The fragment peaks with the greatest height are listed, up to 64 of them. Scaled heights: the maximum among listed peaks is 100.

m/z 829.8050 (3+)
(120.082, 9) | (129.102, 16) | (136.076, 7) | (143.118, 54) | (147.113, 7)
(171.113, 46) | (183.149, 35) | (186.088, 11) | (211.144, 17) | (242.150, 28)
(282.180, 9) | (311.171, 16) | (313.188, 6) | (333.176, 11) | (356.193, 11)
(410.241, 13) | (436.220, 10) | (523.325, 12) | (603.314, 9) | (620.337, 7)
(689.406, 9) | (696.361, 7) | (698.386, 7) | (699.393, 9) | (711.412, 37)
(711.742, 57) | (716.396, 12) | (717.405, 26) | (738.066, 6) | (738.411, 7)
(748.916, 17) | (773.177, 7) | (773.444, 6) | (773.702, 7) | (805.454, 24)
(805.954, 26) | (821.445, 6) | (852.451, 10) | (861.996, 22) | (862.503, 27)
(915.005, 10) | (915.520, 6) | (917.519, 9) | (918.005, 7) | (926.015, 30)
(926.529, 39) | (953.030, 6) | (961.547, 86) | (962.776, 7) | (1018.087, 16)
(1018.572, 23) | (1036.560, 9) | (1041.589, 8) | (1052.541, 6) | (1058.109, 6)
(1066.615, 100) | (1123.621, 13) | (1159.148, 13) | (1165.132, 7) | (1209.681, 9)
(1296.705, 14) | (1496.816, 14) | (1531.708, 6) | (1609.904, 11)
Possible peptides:
1. GIANPIAQILSLSMLLRYSLGEK, probability 99%
Elemental formula: C112H191N29O32S | Theoretical neutral mass: 2486.3931 Da | Error: +0.0 ppm | Explained intensity: 68% | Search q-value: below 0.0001 | Protein match: 3-isopropylmalate dehydrogenase (leuB, B2UQ84) | Species: Akkermansia muciniphila | Order taken from the database: G1-I2, S11-L12, M14-L16, Y18-L20, G21-E22
Ions assigned:
ion	m/z
y19²⁺	1066.615
y17²⁺	961.547
a2	143.118
b2	171.113
internal PI-CO	183.149
y16²⁺	926.015
b3	242.150
y15²⁺ iso1	862.503
y14²⁺ iso1	805.954
y14²⁺	805.454
y15²⁺	861.996
y13²⁺	748.916
internal PI	211.144
y18²⁺	1018.087
y1-H2O	129.102
y11	1296.705
y13	1496.816
y21²⁺	1159.148
y20²⁺	1123.621
internal PIAQ	410.241
internal PIAQI	523.325
internal AN	186.088
y14	1609.904
y3	333.176
b4	356.193
y7	852.451
b5-NH3	436.220
internal PIA	282.180
y16-NH3²⁺	917.519
y10	1209.681
y1	147.113
y6	696.361
b7-NH3	620.337
Y immonium	136.076
internal IAQ	313.188
y17-NH3²⁺	953.030
y19-NH3²⁺	1058.109

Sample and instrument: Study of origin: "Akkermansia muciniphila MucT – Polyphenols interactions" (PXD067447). The sample was prepared from Akkermansia muciniphila ATCC BAA-835. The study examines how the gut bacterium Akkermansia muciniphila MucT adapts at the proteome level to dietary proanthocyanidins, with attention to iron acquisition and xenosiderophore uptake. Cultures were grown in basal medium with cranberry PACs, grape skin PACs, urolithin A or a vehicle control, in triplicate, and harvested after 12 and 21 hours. The sample: strain: MucT (ATCC BAA-835); material: cells; medium: basal medium; treatment: vehicle control; time: 12 h. The digesting enzyme was trypsin. Mass spectrometer Orbitrap Exploris 480, fragmentation HCD.